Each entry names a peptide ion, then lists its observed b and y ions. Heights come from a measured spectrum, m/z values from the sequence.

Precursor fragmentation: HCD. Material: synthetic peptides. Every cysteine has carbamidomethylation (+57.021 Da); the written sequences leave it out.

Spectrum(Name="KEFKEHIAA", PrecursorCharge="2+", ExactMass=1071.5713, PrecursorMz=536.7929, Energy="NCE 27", msms={161.092: (12, "y2"), 258.145: (4, "b2"), 274.176: (6, "y3"), 400.208: (8, "b6++"), 405.213: (4, "b3"), 411.235: (5, "y4"), 456.751: (100, "b7++"), 472.745: (3, "y8++"), 492.269: (77, "b8++"), 533.308: (3, "b4"), 540.278: (2, "y5"), 662.351: (2, "b5"), 668.373: (5, "y6"), 799.410: (18, "b6"), 815.441: (28, "y7"), 912.494: (11, "b7"), 944.484: (29, "y8")})

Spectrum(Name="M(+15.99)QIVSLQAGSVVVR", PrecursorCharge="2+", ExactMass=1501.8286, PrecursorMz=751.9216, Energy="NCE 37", msms={175.119: (27, "y1"), 274.187: (4, "y2"), 276.101: (82, "b2"), 373.256: (5, "y3"), 389.185: (71, "b3"), 472.324: (2, "y4"), 488.254: (2, "b4"), 559.356: (5, "y5"), 616.378: (18, "y6"), 687.415: (28, "y7"), 815.473: (38, "y8"), 928.557: (28, "y9"), 1015.589: (100, "y10"), 1114.658: (95, "y11"), 1227.742: (39, "y12"), 1355.801: (2, "y13")})

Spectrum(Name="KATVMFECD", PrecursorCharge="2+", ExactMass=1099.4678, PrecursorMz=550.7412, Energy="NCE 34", msms={134.045: (31, "y1"), 200.139: (7, "b2"), 266.152: (1, "b5++"), 294.075: (100, "y2"), 301.187: (8, "b3"), 339.686: (1, "b6++"), 400.255: (15, "b4"), 404.207: (1, "b7++"), 423.118: (5, "y3"), 531.296: (21, "b5"), 570.186: (3, "y4"), 678.364: (15, "b6"), 701.227: (1, "y5"), 807.407: (15, "b7"), 967.438: (2, "b8")})

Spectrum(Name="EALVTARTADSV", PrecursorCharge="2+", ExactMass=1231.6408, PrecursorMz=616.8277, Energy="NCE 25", msms={118.086: (5, "y1"), 201.087: (37, "b2"), 205.118: (19, "y2"), 314.171: (48, "b3"), 320.145: (6, "y3"), 391.182: (1, "y4"), 410.712: (2, "y8++"), 413.239: (14, "b4"), 421.740: (1, "b8++"), 460.246: (4, "y9++"), 492.230: (3, "y5"), 514.287: (3, "b5"), 514.772: (2, "b10++"), 516.788: (6, "y10++"), 552.306: (1, "y11++"), 558.288: (5, "b11++"), 585.324: (1, "b6"), 648.331: (11, "y6"), 719.368: (25, "y7"), 741.425: (4, "b7"), 820.416: (100, "y8"), 842.473: (2, "b8"), 913.510: (7, "b9"), 919.484: (41, "y9"), 1028.537: (8, "b10"), 1032.568: (12, "y10"), 1103.605: (1, "y11"), 1115.569: (3, "b11")})

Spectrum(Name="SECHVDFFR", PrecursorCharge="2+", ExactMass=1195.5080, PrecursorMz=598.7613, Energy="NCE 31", msms={175.119: (26, "y1"), 217.082: (22, "b2"), 322.187: (11, "y2"), 377.113: (11, "b3"), 410.709: (59, "y6++"), 469.256: (57, "y3"), 490.724: (100, "y7++"), 514.171: (29, "b4"), 555.245: (11, "y8++"), 584.283: (92, "y4"), 613.240: (11, "b5"), 683.351: (92, "y5"), 728.267: (18, "b6"), 820.410: (75, "y6"), 875.335: (7, "b7"), 980.441: (46, "y7"), 1022.404: (3, "b8")})

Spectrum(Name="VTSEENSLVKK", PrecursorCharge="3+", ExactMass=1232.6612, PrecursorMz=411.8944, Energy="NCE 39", msms={147.113: (49, "y1"), 201.123: (38, "b2"), 244.184: (1, "y4++"), 275.208: (100, "y2"), 287.700: (1, "y5++"), 344.721: (2, "y6++"), 374.276: (49, "y3"), 409.243: (2, "y7++"), 473.764: (2, "y8++"), 487.360: (15, "y4"), 517.280: (4, "y9++"), 544.285: (1, "b10++"), 546.241: (2, "b5"), 574.392: (20, "y5"), 660.284: (2, "b6"), 688.435: (20, "y6"), 817.478: (22, "y7"), 946.520: (10, "y8"), 1033.552: (4, "y9")})

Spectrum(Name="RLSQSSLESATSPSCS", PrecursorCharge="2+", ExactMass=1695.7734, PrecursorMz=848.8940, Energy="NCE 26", msms={266.081: (24, "y2"), 270.192: (1, "b2"), 353.113: (5, "y3"), 450.165: (100, "y4"), 485.283: (2, "b4"), 494.757: (1, "b9++"), 530.275: (1, "b10++"), 537.197: (29, "y5"), 572.315: (4, "b5"), 580.799: (2, "b11++"), 638.245: (5, "y6"), 659.347: (3, "b6"), 709.282: (3, "y7"), 772.431: (7, "b7"), 796.314: (6, "y8"), 901.474: (16, "b8"), 925.357: (1, "y9"), 988.506: (10, "b9"), 1038.441: (1, "y10"), 1059.543: (20, "b10"), 1160.591: (28, "b11"), 1247.623: (81, "b12"), 1431.707: (8, "b14")})